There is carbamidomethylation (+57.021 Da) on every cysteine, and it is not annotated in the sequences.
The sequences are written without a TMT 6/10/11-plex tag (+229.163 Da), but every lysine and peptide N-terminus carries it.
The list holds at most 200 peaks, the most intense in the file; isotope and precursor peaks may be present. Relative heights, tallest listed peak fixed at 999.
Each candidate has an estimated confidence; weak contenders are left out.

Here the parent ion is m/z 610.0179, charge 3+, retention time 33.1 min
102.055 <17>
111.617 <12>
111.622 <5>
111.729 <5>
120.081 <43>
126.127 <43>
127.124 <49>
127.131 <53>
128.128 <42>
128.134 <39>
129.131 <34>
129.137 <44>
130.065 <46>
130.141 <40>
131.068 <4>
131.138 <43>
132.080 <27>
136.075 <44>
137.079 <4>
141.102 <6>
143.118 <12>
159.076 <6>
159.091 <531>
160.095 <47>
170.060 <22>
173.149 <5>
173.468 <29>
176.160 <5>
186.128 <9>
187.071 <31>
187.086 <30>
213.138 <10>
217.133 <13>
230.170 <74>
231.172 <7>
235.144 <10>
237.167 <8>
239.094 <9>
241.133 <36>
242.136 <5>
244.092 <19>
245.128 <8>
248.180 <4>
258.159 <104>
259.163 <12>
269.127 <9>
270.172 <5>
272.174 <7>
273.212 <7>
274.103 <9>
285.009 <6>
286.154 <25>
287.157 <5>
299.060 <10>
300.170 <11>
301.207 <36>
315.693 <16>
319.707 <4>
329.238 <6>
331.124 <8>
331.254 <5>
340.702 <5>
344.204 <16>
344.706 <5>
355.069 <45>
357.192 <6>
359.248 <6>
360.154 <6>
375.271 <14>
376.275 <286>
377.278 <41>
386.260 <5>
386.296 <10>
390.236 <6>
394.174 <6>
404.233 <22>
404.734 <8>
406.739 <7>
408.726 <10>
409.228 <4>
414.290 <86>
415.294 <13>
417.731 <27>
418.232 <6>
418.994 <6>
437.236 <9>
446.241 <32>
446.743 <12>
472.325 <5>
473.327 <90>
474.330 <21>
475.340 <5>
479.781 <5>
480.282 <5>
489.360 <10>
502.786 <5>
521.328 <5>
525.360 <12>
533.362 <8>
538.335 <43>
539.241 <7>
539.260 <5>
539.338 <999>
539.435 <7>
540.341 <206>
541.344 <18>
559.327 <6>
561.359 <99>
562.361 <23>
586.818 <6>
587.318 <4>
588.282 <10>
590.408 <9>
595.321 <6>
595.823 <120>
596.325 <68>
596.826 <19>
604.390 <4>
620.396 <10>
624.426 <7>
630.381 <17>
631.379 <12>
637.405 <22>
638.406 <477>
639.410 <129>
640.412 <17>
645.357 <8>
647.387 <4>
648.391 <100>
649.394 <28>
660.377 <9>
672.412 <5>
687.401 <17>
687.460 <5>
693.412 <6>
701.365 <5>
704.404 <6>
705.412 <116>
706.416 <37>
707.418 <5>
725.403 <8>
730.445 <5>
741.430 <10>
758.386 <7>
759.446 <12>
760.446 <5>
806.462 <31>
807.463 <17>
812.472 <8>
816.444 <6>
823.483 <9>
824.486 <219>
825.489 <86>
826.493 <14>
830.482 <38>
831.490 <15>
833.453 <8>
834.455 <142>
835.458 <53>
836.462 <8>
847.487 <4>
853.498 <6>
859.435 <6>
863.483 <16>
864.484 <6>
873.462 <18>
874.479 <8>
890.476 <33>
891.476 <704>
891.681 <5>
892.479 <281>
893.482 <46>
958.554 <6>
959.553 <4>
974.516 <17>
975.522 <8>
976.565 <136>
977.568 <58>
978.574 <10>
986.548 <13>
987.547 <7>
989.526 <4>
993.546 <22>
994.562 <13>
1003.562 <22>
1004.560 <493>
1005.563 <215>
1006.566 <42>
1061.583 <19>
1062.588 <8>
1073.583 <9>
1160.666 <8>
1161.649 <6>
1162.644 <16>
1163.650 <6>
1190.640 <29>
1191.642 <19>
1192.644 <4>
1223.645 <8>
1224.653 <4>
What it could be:
  AIFSGEGLWVYK (0.99)
Elemental formula: C83[13C]8H136N16[15N]2O21
Explained intensity: 82%
Bonds covered: 11 of 11
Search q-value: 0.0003
Protein match: Altered inheritance of mitochondria protein 24, mitochondrial (CTHT_0051310, G0SDC7)
Taxon: Chaetomium thermophilum
Observed mass: 1827.032 Da
Fragment assignments:
102.06 Imm-E
120.08 Imm-F
126.13 reporter
127.12 reporter
127.13 reporter
128.13 reporter
128.13 reporter
129.13 reporter
129.14 reporter
130.14 reporter
131.14 reporter
136.08 Imm-Y
137.08 Imm-Y isotope
159.08 int. GE-28
159.09 Imm-W
160.10 Imm-W isotope
187.07 int. GE
230.17 intact tag
231.17 intact tag isotope
244.09 int. GEG
258.16 int. WV-28
259.16 int. WV-28 isotope
270.17 y2^2+
272.17 int. LW-28
273.21 a1
274.10 int. SGE
286.15 int. WV
287.16 int. WV isotope
300.17 int. LW
301.21 b1
319.71 y3^2+
331.12 int. SGEG
357.19 int. GLW
359.25 y1-17
376.28 y1
377.28 y1 isotope
386.30 a2
404.23 y4-17^2+
404.73 y4-17^2+ isotope
414.29 b2
415.29 b2 isotope
521.33 y2-18
533.36 a3
539.34 y2
540.34 y2 isotope
541.34 y2 2nd isotope
561.36 b3
562.36 b3 isotope
620.40 y3-18
630.38 b4-18
631.38 b4-18 isotope
638.41 y3
639.41 y3 isotope
640.41 y3 2nd isotope
648.39 b4
649.39 b4 isotope
687.40 b5-18
705.41 b5
706.42 b5 isotope
707.42 b5 2nd isotope
806.46 a6
807.46 a6 isotope
816.44 b6-18
824.49 y4
825.49 y4 isotope
826.49 y4 2nd isotope
834.46 b6
835.46 b6 isotope
836.46 b6 2nd isotope
863.48 a7
864.48 a7 isotope
873.46 b7-18
891.48 b7
892.48 b7 isotope
893.48 b7 2nd isotope
976.57 a8
977.57 a8 isotope
978.57 a8 2nd isotope
986.55 b8-18
987.55 b8-18 isotope
1004.56 b8
1005.56 b8 isotope
1006.57 b8 2nd isotope
1162.64 y8-18
1163.65 y8-18 isotope
1190.64 b9
1191.64 b9 isotope
1192.64 b9 2nd isotope

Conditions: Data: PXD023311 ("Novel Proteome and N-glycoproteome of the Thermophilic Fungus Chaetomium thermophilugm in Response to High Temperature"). The sample was sourced from Thermochaetoides thermophila. Sample details: strain: CGMCC 3.17990; material: mycelium; medium: CCM medium; time: 3 days growth; temperature: 30, 50 and 55 °C mixed in one TMT set; fraction: 4. Digestion: trypsin. Spectra were acquired by HCD fragmentation; the instrument was Q Exactive Plus.